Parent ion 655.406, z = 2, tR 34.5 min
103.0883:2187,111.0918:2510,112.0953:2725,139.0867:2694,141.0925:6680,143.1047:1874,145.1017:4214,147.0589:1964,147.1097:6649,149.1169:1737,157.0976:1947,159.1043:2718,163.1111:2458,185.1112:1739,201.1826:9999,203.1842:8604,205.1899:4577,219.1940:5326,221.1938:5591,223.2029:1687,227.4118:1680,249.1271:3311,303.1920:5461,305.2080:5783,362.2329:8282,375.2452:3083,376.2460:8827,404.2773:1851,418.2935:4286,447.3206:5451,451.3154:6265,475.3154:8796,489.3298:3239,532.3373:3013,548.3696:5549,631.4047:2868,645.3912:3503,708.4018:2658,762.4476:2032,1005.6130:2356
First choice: [iTRAQ8plex]-GLGVMPK[iTRAQ8plex] 0.95
Elemental formula: C45[13C]14H104N14[15N]2O14S
Monoisotopic mass: 1308.8049 Da
Bonds covered: 6 of 6
Neutral mass: 1308.797 Da
Explained peaks: 451.3154 = y1, 548.3696 = y2, 362.2329 = b1, 475.3154 = b2, 532.3373 = b3, 631.4047 = b4, 762.4476 = b5, 447.3206 = a2

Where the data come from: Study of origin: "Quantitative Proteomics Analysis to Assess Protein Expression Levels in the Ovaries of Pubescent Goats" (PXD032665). The material is from Capra hircus. Cleaved with trypsin. The data come from Q Exactive HF.